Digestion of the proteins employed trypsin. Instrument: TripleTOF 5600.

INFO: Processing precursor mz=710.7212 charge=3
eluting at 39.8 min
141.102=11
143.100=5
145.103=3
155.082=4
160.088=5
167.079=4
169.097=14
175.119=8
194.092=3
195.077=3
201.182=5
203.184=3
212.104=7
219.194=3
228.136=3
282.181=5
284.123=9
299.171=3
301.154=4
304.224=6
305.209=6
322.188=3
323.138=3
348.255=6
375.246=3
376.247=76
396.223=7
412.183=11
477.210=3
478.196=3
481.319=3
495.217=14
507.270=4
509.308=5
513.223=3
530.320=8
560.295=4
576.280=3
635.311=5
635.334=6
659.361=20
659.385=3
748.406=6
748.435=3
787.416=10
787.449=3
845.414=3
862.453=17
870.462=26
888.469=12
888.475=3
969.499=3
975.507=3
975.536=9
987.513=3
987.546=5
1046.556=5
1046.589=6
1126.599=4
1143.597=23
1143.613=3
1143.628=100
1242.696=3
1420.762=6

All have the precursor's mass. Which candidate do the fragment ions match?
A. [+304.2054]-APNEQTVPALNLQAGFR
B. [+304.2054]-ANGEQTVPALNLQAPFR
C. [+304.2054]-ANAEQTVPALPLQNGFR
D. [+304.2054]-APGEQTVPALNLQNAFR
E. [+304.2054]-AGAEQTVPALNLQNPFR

[+304.2054]-APGEQTVPALNLQNAFR, choice D. Matched ions (b and y): 3 for A, 3 for B, 3 for C, 16 for D and 6 for E.

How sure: 99%
Peak annotations: 141.102 (internal PA-CO), 155.082 (internal PG), 169.097 (internal PA), 175.119 (y1), 228.136 (internal LN), 282.181 (internal PAL), 284.123 (internal PGE), 299.171 (internal ALN), 322.188 (y2), 348.255 (a1), 376.247 (b1), 396.223 (internal PALN), 412.183 (internal PGEQ), 507.270 (y4), 509.308 (internal PALNL), 530.320 (b3), 635.334 (y5), 659.361 (b4), 748.406 (y6), 787.416 (b5), 845.414 (y7-NH3), 862.453 (y7), 870.462 (b6-H2O), 888.475 (b6), 975.536 (y8), 987.546 (b7), 1046.589 (y9), 1126.599 (y10-NH3), 1143.628 (y10), 1242.696 (y11)